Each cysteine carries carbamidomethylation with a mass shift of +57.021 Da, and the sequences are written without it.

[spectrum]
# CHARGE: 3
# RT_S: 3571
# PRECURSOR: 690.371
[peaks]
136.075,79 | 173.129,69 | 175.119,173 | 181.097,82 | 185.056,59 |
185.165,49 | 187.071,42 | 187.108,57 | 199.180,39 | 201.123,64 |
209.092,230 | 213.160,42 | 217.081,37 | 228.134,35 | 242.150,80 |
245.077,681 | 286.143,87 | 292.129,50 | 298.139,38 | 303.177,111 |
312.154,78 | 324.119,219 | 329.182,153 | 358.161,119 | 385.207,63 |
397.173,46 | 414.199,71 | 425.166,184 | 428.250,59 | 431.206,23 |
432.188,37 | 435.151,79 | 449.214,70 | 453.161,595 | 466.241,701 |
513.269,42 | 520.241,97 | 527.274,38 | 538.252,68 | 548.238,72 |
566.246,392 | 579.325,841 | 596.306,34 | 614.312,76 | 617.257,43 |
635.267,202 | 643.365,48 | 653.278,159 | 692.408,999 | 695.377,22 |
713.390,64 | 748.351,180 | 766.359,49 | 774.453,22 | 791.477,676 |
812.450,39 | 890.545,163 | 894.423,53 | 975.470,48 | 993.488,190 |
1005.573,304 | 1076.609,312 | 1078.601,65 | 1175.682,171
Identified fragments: y1 = 175.119 | y2 = 303.177 | y3 = 466.241 | y4 = 579.325 | y5 = 692.408 | y6 = 791.477 | y7 = 890.545 | y8 = 1005.573 | y9 = 1076.609 | y10 = 1175.682 | b2 = 209.092 | b3 = 324.119 | b4 = 453.161 | b5 = 566.246 | b6 = 653.278 | b7 = 766.359 | b8 = 894.423 | b9 = 993.488 | y3-NH3 = 449.214 | y6-NH3 = 774.453 | y11-H2O²⁺ = 643.365 | b4-H2O = 435.151 | b5-H2O = 548.238 | b6-H2O = 635.267 | b7-H2O = 748.351 | b9-H2O = 975.470 | a2 = 181.097 | a4 = 425.166 | a5 = 538.252 | int LS-CO = 173.129 | int VL-CO = 185.165 | int AD = 187.071 | int LS = 201.123 | int VL = 213.160 | int DE-CO = 217.081 | int QV = 228.134 | int LQ = 242.150 | int DE = 245.077 | int YQ = 292.129 | int SLQ = 329.182 | int DEL = 358.161 | int VADV = 385.207 | int QVAD = 414.199 | int SLQV = 428.250 | Imm-Y = 136.075
Plausible peptides:
1. [Gln->pyro-Glu]-QPDELSLQVADVVLIYQR - 99%
Modifications: cyclisation to pyroglutamate on the N-terminus
Elemental formula: C93H149N23O30
Calculated monoisotopic mass: 2068.0841 Da
Explained intensity: 90%
Source protein: Rho guanine nucleotide exchange factor 26 (ARHGEF26, Q96DR7)
Position in protein: 804-821
Protein's organism: Homo sapiens
Precursor neutral mass: 2068.091 Da
Order not shown by the fragments: Q1-P2

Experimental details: Sampled organism(s): Homo sapiens. Digestion enzyme: trypsin. Fragmentation was carried out by HCD.